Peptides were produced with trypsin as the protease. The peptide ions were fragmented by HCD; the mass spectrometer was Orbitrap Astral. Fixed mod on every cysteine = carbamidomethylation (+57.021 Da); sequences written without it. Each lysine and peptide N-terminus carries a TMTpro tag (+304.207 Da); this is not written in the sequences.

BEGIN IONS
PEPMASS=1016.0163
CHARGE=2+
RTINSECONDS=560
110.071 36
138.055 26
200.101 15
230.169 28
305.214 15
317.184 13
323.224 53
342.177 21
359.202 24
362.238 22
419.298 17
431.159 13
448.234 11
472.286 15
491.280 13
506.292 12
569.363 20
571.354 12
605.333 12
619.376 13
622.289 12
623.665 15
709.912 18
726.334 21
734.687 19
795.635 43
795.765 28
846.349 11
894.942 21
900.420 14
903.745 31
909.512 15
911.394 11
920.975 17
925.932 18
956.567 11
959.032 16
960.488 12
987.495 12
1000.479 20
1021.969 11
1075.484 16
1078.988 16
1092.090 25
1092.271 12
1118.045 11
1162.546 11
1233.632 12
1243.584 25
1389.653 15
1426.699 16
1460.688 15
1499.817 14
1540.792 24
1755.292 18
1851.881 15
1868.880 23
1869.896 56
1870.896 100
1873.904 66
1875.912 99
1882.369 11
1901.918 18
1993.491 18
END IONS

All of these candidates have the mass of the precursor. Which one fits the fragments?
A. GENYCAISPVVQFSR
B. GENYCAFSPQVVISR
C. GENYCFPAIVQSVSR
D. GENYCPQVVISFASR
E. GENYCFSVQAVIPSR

Option E, GENYCFSVQAVIPSR.

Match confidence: 0.99
Explained peaks: 359.202 [y3] | 472.286 [y4] | 571.354 [y5] | 956.567 [y9] | 1426.699 [y12] | 362.238 [b1] | 491.280 [b2] | 605.333 [b3] | 1075.484 [b6] | 1389.653 [b9] | 1460.688 [b10] | 342.177 [y3-NH3] | 911.394 [b5-NH3] | 1243.584 [b8-H2O] | 305.214 [cleaved tag]